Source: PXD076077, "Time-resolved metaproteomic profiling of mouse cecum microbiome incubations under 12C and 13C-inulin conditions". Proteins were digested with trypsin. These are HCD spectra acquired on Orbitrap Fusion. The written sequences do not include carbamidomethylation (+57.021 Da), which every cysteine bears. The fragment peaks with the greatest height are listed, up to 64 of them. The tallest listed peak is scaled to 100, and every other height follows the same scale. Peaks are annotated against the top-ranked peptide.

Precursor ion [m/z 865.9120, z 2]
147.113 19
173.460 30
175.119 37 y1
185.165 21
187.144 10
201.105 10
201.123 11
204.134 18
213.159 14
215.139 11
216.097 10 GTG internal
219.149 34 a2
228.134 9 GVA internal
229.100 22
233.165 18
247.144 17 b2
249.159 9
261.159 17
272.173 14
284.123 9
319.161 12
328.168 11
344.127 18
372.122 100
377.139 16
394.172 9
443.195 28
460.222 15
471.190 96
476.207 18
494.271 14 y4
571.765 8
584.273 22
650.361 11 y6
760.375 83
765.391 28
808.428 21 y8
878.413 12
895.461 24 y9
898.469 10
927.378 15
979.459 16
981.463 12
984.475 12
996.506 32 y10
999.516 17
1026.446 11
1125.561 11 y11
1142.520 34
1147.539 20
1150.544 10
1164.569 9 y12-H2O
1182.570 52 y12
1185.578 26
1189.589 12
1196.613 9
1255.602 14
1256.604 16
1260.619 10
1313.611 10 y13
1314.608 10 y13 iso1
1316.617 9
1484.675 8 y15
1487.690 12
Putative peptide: VFGNMGETSGTGVAFTR
Match confidence: 99%
Mods: none | Theoretical neutral mass: 1729.8094 Da | Error: +0.0 ppm | Explained intensity: 24% | Backbone bonds with an ion: 10 of 16 | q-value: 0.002 | Peptide ends: one end was not made by the enzyme